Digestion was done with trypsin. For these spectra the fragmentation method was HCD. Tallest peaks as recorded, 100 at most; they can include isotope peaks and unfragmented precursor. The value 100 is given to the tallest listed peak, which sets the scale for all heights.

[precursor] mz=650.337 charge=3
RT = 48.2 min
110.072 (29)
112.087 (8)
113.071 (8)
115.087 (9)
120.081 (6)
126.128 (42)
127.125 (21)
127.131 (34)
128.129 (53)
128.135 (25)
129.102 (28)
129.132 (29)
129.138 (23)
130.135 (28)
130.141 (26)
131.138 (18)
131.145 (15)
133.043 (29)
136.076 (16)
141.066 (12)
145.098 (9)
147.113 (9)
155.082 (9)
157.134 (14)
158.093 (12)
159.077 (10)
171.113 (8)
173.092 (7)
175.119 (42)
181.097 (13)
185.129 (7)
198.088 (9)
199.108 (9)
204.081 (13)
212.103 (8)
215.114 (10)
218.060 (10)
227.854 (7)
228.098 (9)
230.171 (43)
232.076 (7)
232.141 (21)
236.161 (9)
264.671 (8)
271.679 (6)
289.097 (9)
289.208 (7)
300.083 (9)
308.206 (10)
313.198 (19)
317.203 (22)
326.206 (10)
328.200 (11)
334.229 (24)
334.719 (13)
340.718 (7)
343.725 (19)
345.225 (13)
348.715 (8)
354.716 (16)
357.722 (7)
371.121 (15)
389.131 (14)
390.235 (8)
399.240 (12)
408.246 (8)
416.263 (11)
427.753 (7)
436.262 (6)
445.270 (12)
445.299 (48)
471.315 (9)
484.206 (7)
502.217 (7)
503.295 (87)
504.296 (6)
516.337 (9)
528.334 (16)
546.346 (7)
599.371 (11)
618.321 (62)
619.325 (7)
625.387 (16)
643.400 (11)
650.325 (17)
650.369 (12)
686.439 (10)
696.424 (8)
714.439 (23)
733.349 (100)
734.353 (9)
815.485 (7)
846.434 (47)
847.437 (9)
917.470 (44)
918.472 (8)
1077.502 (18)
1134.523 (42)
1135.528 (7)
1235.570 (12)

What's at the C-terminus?
That is arginine (R).

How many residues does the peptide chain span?
The peptide has 17 residues.

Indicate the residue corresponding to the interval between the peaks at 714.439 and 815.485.
They sit 101.046 apart, and that matches threonine (T) (residue mass 101.048).

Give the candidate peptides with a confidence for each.
1. SK[+229.1629]PTATGC[+57.0215]AIDDSAIGR, almost certain, 99%

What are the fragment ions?
175.119	y1
232.141	y2
345.225	y3
416.263	y4
503.295	y5
618.321	y6
733.349	y7
846.434	y8
917.470	y9
1077.502	y10
1134.523	y11
1235.570	y12
445.299	b2
271.679	b3^2+
643.400	b4
714.439	b5
357.722	b5^2+
815.485	b6
408.246	b6^2+
158.093	y1-17
215.114	y2-17
328.200	y3-17
399.240	y4-17
625.387	b4-18
313.198	b4-18^2+
696.424	b5-18
348.715	b5-18^2+
427.753	b7-18^2+
686.439	a5
141.066	TG-18 internal
145.098	TA-28 internal
155.082	TA-18 internal
157.134	AI-28 internal
159.077	TG internal
171.113	IG internal
173.092	TA internal
181.097	PT-18 internal
185.129	AI internal
199.108	PT internal
204.081	C[+57.0215]A-28 internal
218.060	GC[+57.0215] internal
232.076	C[+57.0215]A internal
289.097	GC[+57.0215]A internal
389.131	DDSA internal
112.087	imm(R-17)
133.043	imm(C(cam))
230.171	cleaved tag
126.128	tag reporter
127.125	tag reporter
127.131	tag reporter
128.129	tag reporter
128.135	tag reporter
129.132	tag reporter
129.138	tag reporter
130.135	tag reporter
130.141	tag reporter
131.138	tag reporter
131.145	tag reporter
504.296	y5 isotope
619.325	y6 isotope
734.353	y7 isotope
847.437	y8 isotope
918.472	y9 isotope
1135.528	y11 isotope

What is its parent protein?
tRNA-dihydrouridine(47) synthase [NAD(P)(+)] (Dus3, Q8MRT5), residues 229 to 245.

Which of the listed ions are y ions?
y1, y2, y3, y4, y5, y6, y7, y8, y9, y10, y11 and y12.